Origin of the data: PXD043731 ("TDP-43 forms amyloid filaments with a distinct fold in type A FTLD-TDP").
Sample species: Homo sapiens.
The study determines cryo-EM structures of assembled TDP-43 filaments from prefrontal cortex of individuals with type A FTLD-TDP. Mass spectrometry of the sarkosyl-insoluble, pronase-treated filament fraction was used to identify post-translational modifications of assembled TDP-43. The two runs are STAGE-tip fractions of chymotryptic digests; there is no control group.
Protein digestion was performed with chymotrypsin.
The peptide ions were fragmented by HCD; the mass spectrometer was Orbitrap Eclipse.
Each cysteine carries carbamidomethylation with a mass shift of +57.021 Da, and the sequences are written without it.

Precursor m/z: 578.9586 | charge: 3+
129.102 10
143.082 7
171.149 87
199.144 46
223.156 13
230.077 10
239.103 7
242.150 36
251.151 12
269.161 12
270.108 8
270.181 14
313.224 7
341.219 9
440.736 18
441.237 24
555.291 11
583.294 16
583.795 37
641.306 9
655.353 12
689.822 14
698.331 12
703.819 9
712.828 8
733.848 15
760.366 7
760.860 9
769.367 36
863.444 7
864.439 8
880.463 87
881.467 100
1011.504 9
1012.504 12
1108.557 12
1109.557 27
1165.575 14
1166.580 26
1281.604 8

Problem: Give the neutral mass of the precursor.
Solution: Result 1733.854 Da; calc: (m/z − 1.00728) × 3.

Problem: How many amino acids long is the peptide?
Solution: Residues: 16.

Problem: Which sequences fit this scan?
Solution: VVAANDGPMPQTREHL
Chance of being right: 0.99

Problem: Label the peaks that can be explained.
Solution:
143.082,int. AA
171.149,a2
199.144,b2
230.077,int. ND
242.150,int. VAA
251.151,y2-H2O
269.161,y2
270.108,int. DGP
270.181,b3
313.224,a4
341.219,b4
440.736,y7^2+
583.294,y10^2+
655.353,y5
863.444,y7-NH3
880.463,y7
1011.504,y8
1108.557,y9
1165.575,y10

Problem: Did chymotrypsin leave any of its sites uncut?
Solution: No.